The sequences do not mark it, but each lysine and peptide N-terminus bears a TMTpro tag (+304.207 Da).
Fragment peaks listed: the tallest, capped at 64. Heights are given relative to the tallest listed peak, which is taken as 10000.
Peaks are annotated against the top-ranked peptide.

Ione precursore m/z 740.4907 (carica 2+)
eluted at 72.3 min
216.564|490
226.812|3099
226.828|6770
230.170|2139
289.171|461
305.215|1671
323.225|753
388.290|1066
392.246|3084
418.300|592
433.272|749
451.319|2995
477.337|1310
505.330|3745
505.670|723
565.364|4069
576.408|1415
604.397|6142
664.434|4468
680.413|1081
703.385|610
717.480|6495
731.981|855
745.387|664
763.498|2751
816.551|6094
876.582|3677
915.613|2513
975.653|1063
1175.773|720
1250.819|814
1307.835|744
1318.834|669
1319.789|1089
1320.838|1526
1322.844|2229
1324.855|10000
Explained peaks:
mz,ion
451.319,y1
565.364,y2
664.434,y3
763.498,y4
876.582,y5
975.653,y6
392.246,b1
505.330,b2
604.397,b3
717.480,b4
816.551,b5
915.613,b6
477.337,a2
576.408,a3
731.981,precursor-NH3++
305.215,cleaved tag
ID: SLVIVVNK (confident)
Elemental formula: C56[13C]14H124N12[15N]4O17 | Precursor error: -0.9 ppm | Explained intensity: 59% | Measured neutral mass: 1478.967 Da

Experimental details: Proteolysis was carried out with trypsin. Instrument for these spectra: Orbitrap Fusion Lumos.